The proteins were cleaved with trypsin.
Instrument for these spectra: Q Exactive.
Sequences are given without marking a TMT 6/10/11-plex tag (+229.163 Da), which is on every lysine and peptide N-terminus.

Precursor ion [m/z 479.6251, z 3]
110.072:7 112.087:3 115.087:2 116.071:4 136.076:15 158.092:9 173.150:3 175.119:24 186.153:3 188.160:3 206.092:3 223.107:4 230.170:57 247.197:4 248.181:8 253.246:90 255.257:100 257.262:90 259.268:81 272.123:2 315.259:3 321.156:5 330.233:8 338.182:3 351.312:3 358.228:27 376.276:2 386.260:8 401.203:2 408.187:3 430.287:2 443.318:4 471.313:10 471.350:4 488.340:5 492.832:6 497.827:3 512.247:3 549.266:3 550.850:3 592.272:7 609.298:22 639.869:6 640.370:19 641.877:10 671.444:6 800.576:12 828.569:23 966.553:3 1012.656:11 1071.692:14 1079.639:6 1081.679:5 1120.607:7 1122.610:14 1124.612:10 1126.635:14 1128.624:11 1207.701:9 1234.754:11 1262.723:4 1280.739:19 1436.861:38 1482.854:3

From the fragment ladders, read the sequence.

Taking the precursor at m/z 479.6251 with its charge of 3+, we get a neutral mass of 1435.853 Da.

y ladder, starting at 19.018 for water plus a proton, read from the C-terminus:
y1 175.119: +156.101 = R
y2 338.182: +163.063 = Y
y4 512.247: +174.065 = maybe A + C, or S + S; order not shown
y5 609.298: +97.051 = P
y6 966.553: +357.255 = K(+229.16)
y7 1079.639: +113.086 = L/I
Beyond the last y ion, up to the whole peptide (MH+): 357.22 = Q with the terminal +229.16

Starting from a proton (1.007), the b series reads from the N-terminus:
b1 358.228: +357.221 = Q with the terminal +229.16
b2 471.313: +113.085 = L/I
b3 828.569: +357.256 = K(+229.16)
b5 1012.656: +184.087 = maybe P + S; order not shown
Subtracting water and the last b ion from MH+: 406.19 = residues left unassigned

Across the two ladders, b 1012.656 to the complement of y 512.247: 87.03 = S
Across the two ladders, b 1012.656 to the complement of y 338.182: 87.03 = S

The spectrum matches QIKPSSYR, whose calculated mass is 1435.855 Da. These steps cannot tell L from I.

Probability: 99%
Assignments: whole tag 230.170; prec+ 1436.861; b1+ 358.228; y1+ 175.119; b3+ 828.569; y5+ 609.298; imm Y 136.076; a3+ 800.576; b5+ 1012.656; b2+ 471.313; y1-NH3+ 158.092; a1+ 330.233; y5-NH3+ 592.272; y7+ 1079.639; b6-H2O+ 1081.679; y2-NH3+ 321.156; a2+ 443.318; imm R-NH3 112.087; y3-NH3+ 408.187; y6+ 966.553; y4+ 512.247; y2+ 338.182; b5-H2O++ 497.827; int(PSS) 272.123